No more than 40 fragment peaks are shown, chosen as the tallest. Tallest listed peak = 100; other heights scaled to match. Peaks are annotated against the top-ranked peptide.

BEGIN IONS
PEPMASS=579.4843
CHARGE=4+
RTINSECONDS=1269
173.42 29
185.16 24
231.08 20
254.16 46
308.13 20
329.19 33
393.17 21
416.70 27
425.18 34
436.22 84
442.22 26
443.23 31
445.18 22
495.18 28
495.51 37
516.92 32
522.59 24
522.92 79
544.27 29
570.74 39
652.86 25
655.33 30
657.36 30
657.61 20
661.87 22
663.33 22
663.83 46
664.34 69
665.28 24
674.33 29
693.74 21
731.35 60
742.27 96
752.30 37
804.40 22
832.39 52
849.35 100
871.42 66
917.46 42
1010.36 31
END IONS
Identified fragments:
y2: 308.13
y3: 445.18
y5: 665.28
y6: 752.30
y7: 849.35
y7 2+: 425.18
y8: 1010.36
y11 2+: 693.74
y12 2+: 742.27
y12 3+: 495.18
b2: 254.16
b5: 674.33
b6: 731.35
b7: 832.39
b7 2+: 416.70
a7: 804.40
y12 3+ 13C: 495.51
Putative peptide: RPYQEGTPC[+58.0055]SQC[+58.0055]PSGYHC[+58.0055]K, very strong
Monoisotopic mass: 2313.9089 Da
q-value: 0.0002
Taxon: Homo sapiens

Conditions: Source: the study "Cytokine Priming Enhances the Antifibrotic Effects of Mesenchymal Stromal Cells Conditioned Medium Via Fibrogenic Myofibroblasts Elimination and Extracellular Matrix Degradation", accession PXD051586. The sample was taken from Homo sapiens. Conditioned medium concentrated on 3 kDa filters, protein quantified by Bradford, trypsin digestion; label-free LC-MS/MS on Ultimate 3000 HPLC with Orbitrap Fusion; Mascot search against human SwissProt. Conditions of this sample: strain: adipose-derived mesenchymal stromal cells; material: conditioned medium; treatment: none (resting); extract: proteins retained on 3 kDa filter. The peptides result from digestion with trypsin. These spectra were measured on Orbitrap Fusion.